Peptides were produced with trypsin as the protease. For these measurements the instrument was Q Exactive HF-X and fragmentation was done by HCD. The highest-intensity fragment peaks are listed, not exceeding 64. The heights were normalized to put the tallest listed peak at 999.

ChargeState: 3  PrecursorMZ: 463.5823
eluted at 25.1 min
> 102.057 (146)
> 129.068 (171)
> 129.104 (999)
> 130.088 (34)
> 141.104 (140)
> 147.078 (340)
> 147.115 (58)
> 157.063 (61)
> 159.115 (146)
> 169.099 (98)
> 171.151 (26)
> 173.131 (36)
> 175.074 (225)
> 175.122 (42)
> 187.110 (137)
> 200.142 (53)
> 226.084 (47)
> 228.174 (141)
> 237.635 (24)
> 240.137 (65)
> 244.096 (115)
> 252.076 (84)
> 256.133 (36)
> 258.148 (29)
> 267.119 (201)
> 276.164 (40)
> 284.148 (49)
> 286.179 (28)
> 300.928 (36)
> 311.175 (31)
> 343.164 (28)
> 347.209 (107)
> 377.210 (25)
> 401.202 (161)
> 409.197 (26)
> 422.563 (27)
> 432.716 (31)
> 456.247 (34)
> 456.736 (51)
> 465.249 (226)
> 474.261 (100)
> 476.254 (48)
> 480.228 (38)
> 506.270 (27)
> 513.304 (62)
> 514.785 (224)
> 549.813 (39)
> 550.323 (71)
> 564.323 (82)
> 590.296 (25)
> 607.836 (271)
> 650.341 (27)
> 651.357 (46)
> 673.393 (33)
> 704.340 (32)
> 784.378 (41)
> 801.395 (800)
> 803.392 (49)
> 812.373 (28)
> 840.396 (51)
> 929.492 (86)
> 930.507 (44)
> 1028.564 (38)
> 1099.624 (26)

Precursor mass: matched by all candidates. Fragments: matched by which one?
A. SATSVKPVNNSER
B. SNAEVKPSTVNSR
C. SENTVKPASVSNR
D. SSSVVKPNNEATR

It's D: SSSVVKPNNEATR. Matches (b and y ions) = 2 for A, 2 for B, 2 for C and 15 for D.

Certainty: firm, 99%
Assigned peaks: 175.122 [y1], 347.209 [y3], 476.254 [y4], 590.296 [y5], 704.340 [y6], 801.395 [y7], 401.202 [y7^2+], 929.492 [y8], 465.249 [y8^2+], 1028.564 [y9], 514.785 [y9^2+], 564.323 [y10^2+], 607.836 [y11^2+], 651.357 [y12^2+], 175.074 [b2], 456.247 [y8-H2O^2+], 456.736 [y8-NH3^2+], 506.270 [y9-NH3^2+], 157.063 [b2-H2O], 244.096 [b3-H2O], 343.164 [b4-H2O], 147.078 [a2], 159.115 [internal SV-CO], 169.099 [internal SV-H2O], 187.110 [internal SV], 228.174 [internal VK], 286.179 [internal SVV], 102.057 [Imm-E]